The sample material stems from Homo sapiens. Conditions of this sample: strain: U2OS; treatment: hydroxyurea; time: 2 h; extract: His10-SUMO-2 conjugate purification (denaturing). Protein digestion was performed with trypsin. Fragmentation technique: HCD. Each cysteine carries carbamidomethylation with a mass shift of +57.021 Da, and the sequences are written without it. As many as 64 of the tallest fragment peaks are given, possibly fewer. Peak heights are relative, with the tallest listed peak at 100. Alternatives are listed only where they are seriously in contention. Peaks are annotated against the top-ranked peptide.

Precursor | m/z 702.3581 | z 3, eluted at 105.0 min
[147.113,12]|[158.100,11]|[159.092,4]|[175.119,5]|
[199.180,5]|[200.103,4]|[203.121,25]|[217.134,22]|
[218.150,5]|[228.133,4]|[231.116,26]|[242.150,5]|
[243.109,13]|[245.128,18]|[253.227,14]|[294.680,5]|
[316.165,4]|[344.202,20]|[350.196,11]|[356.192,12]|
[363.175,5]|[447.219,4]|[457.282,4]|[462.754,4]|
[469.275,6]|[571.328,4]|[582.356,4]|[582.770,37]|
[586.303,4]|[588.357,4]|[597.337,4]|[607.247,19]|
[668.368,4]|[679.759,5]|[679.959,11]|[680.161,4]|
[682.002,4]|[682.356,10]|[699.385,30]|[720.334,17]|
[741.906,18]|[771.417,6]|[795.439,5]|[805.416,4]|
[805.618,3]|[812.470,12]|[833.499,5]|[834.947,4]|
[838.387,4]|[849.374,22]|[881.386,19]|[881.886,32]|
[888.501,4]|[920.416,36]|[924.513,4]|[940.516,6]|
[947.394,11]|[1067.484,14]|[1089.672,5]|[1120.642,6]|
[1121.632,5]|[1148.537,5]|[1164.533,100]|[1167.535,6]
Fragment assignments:
| m/z | ion |
|---|---|
| 147.113 | y1 +K |
| 218.150 | y2 +A |
| 447.219 | y4 +ND |
| 607.247 | y5 +C |
| 720.334 | y6 +I |
| 849.374 | y7 +E |
| 920.416 | y8 +A |
| 1067.484 | y9 +F |
| 1164.533 | y10 +P |
| 582.770 | y10(2+) |
| 231.116 | b2 +MV |
| 344.202 | b3 +I |
| 457.282 | b4 +I |
| 571.328 | b5 +N |
| 699.385 | b6 +Q |
| 812.470 | b7 +L |
| 682.356 | b6-17 |
| 795.439 | b7-17 |
| 203.121 | a2 |
| 217.134 | int(PF-28) |
| 228.133 | int(IN) |
| 242.150 | int(QL) |
| 243.109 | int(NQ) |
| 245.128 | int(PF) |
| 316.165 | int(PFA) |
| 356.192 | int(INQ) |
| 469.275 | int(IINQ) |
Likeliest peptide: MVIINQLQPFAEICNDAK picked at isotope +1 (highly likely, 90%)
Modified residues: only the fixed ones
Chemical formula: C92H150N24O28S2
Intensity explained: 65%
From protein: General transcription factor II-I repeat domain-containing protein 1 (GTF2IRD1, Q9UHL9)
Organism: Homo sapiens
Measured neutral mass: 2104.052 Da (M+1 peak)
Order not shown by the fragments: M1-V2, N15-D16